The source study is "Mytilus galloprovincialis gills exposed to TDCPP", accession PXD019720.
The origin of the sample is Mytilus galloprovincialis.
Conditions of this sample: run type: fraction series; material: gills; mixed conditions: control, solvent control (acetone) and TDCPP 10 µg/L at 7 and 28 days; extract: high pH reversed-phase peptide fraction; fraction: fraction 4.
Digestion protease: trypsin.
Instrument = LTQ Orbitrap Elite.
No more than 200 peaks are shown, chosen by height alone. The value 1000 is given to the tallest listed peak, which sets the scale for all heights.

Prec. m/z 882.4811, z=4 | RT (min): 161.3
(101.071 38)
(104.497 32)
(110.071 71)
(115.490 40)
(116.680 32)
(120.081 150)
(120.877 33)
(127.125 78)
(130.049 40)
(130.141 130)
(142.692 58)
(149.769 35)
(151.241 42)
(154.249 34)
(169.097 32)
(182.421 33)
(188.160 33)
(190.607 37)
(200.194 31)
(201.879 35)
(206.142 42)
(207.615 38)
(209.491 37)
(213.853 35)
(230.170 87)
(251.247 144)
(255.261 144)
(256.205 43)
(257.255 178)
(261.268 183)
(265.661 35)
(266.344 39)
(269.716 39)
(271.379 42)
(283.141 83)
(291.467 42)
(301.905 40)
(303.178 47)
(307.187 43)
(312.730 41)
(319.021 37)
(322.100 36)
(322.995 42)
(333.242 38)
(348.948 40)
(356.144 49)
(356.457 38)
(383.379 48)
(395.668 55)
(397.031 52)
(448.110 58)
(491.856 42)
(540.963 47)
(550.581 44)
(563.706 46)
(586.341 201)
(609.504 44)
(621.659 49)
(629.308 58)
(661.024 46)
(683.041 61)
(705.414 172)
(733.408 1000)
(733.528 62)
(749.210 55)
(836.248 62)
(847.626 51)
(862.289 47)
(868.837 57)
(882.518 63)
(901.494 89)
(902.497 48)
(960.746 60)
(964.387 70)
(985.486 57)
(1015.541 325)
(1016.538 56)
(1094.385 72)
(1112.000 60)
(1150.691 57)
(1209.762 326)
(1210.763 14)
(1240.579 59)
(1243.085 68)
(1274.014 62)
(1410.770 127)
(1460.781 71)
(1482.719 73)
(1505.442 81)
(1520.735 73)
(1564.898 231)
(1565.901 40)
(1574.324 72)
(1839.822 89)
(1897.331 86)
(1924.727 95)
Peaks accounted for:
733.53 y2 +K(+229.16)K(+229.16)
1209.76 y6
1564.90 y9 +PEE
586.34 b4
733.41 b5 +F
901.49 b7 +PA
1015.54 b8 +N
1520.74 b13
705.41 a5
283.14 internal PAN
356.14 internal EPE
110.07 imm. H
120.08 imm. F
230.17 intact tag
127.13 reporter
130.14 reporter
902.50 b7 13C
1016.54 b8 13C
1210.76 y6 13C
1565.90 y9 13C
ID: (+229.16)-GEGLFPANFATADLTVEPEEPEHLK(+229.16)K(+229.16), probability 90%
Modifications: a TMT 6/10/11-plex tag on the N-terminus, a TMT 6/10/11-plex tag on K25 and a TMT 6/10/11-plex tag on K26 | Formula: C152[13C]12H255N34[15N]3O48 | Monoisotopic mass: 3525.8964 Da | Bonds covered: 8 of 25 | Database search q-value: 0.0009 | Protein: Signal transducing adaptor molecule (MGAL_10B079229, A0A8B6E4U7) | Protein positions: 262-287 | Organism: Mytilus galloprovincialis | Measured neutral mass: 3525.895 Da | Residues the ladder does not order: G1-L4, P6-A7, F9-D13, L14-E17, P18-E20, P21-L24